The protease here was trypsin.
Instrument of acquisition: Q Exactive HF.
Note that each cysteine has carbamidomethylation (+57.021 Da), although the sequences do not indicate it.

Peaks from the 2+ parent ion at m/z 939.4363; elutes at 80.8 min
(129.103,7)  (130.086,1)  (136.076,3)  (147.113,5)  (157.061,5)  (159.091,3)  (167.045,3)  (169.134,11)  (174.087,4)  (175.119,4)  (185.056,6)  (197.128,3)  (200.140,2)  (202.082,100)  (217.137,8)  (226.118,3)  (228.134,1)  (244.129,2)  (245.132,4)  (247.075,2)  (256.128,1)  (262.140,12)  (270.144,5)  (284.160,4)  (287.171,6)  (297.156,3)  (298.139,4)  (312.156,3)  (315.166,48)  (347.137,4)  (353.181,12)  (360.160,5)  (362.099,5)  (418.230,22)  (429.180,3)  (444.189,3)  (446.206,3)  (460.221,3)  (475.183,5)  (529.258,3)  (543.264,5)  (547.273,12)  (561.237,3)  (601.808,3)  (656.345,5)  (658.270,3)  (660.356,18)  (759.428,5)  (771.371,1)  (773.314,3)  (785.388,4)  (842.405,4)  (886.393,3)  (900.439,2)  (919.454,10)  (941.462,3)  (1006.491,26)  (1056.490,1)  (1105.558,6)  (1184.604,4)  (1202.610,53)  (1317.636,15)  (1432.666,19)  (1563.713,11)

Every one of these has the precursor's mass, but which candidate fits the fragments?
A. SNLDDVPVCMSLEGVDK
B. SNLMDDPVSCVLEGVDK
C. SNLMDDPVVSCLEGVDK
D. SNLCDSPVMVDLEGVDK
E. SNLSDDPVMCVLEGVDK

B; SNLMDDPVSCVLEGVDK.

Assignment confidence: 99%
Labelled peaks:
- 129.103: y1-H2O
- 130.086: y1-NH3
- 147.113: y1
- 169.134: internal-PV-CO
- 174.087: a2
- 185.056: b2-NH3
- 197.128: internal-PV
- 200.140: internal-NL-CO
- 202.082: b2
- 217.137: internal-LM-CO
- 228.134: internal-NL
- 244.129: y2-H2O
- 245.132: internal-LM
- 247.075: internal-MD
- 262.140: y2
- 284.160: internal-PVS
- 287.171: a3
- 297.156: b3-H2O
- 298.139: b3-NH3
- 312.156: internal-DPV
- 315.166: b3
- 347.137: internal-VSC
- 360.160: internal-LMD
- 362.099: internal-MDD
- 418.230: y4
- 429.180: b4-NH3
- 444.189: internal-PVSC
- 446.206: b4
- 460.221: internal-SCVL
- 475.183: internal-LMDD
- 529.258: y5-H2O
- 543.264: internal-PVSCV
- 547.273: y5
- 561.237: b5
- 601.808: y11 2+
- 656.345: internal-PVSCVL
- 660.356: y6
- 759.428: y7
- 773.314: b7
- 919.454: y8
- 1006.491: y9
- 1105.558: y10
- 1184.604: y11-H2O
- 1202.610: y11
- 1317.636: y12
- 1432.666: y13
- 1563.713: y14